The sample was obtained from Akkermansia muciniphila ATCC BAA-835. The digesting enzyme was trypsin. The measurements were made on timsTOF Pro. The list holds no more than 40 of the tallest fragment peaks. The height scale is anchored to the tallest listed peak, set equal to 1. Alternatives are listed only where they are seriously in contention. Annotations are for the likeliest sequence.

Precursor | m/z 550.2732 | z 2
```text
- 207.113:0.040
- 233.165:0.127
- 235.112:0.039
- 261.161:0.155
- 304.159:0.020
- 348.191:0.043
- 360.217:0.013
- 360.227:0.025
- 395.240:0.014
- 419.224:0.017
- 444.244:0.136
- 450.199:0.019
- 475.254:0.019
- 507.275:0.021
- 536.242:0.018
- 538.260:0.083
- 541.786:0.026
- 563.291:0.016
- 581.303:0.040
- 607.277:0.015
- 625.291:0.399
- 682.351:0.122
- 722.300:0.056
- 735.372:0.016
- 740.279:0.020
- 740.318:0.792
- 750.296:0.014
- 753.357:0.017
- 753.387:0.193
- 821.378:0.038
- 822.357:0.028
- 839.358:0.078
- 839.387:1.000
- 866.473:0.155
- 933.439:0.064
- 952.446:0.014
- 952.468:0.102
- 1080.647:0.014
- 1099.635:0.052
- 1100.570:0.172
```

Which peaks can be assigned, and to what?
233.165: a2
261.161: b2
304.159: y2
360.227: b3
450.199: y3-NH3
475.254: b4
538.260: y4
607.277: y5-H2O
625.291: y5
740.318: y6
821.378: y7-H2O
822.357: y7-NH3
839.387: y7
952.468: y8

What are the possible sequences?
- FLVDSAYER - 0.99

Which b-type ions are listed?
b2, b3 and b4.

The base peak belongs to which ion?
The peak at m/z 839.387 is assigned to y7, which represents the last 7 residues (VDSAYER), charge 1+.

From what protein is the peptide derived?
ATP-dependent zinc metalloprotease FtsH (ftsH, B2UMY1), residues 691 to 699.

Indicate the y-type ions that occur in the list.
y2, y4, y5, y6, y7 and y8.